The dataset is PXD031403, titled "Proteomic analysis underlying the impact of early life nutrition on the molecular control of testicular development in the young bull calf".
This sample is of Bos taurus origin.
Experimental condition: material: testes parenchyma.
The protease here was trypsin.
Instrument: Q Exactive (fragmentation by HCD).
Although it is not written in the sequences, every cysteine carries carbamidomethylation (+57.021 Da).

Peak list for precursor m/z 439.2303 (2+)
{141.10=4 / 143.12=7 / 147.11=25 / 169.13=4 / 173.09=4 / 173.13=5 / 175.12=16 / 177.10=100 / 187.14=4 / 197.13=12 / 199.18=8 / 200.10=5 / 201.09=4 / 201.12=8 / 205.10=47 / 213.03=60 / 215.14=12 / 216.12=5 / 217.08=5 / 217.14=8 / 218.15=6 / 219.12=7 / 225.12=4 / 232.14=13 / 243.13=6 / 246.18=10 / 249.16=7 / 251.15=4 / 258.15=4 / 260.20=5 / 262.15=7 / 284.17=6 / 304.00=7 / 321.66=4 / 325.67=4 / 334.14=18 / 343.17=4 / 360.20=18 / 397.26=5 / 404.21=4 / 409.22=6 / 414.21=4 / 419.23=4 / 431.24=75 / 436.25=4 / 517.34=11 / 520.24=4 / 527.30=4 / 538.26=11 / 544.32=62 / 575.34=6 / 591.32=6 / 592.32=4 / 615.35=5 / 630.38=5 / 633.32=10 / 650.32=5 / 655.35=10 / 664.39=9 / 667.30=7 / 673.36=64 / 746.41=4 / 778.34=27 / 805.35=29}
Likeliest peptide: GFEIAQGR
Chance of being right: 0.99
Modifications: none | Formula: C38H60N12O12 | Calculated mass: 876.4454 Da | Precursor mass error: +0.8 ppm | Share of listed intensity explained: 54% | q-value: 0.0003 | Observed mass: 876.446 Da | Order taken from the database: G1-F2
Ion assignments: y1 (175.12); y2 (232.14); y3 (360.20); y4 (431.24); y4++ (216.12); y5 (544.32); y6 (673.36); b2 (205.10); b3 (334.14); y3-NH3 (343.17); y4-NH3 (414.21); y5-NH3 (527.30); y6-H2O (655.35); a2 (177.10); int. AQ (200.10); int. EI-CO (215.14); int. EI-H2O (225.12); int. EI (243.13)